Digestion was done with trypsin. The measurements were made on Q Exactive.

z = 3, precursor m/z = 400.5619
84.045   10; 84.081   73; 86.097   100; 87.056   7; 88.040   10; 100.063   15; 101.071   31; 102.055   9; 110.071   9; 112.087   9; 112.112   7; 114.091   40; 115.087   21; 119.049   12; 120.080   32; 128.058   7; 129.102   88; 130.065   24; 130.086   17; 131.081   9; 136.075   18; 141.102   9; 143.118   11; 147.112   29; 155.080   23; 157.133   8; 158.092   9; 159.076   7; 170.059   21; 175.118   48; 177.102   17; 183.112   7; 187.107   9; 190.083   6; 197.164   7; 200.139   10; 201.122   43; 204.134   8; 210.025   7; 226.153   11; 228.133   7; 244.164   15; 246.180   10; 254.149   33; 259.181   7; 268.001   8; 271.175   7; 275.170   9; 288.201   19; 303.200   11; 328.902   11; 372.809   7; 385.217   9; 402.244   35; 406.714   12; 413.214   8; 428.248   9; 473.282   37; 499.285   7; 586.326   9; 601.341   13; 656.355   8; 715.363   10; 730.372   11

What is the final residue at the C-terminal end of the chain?
Arginine [R].

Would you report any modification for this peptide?
Modifications to report: none.

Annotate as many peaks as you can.
ion	m/z
y1 +R	175.118
y2 +L	288.201
y3 +N	402.244
y4 +A	473.282
y6 +GA	601.341
y7 +E	730.372
b6	656.355
y1-NH3	158.092
y2-NH3	271.175
y3-NH3	385.217
a1	88.040
a2	201.122
int KIEG	428.248
immonium E-H2O	84.045
immonium K-NH3	84.081
immonium L/I	86.097
immonium N	87.056
immonium E	102.055
immonium R-NH3	112.087

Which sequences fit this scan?
DLKIEGAANLR
Probability: 99%

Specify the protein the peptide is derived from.
Transcription termination factor Rho (rho, A0A0K2G8R5), residues 28 to 38.

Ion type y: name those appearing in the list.
y1, y2, y3, y4, y6 and y7.

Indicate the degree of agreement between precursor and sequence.
Calculation gives m/z 400.5629, hence an error of -2.6 ppm.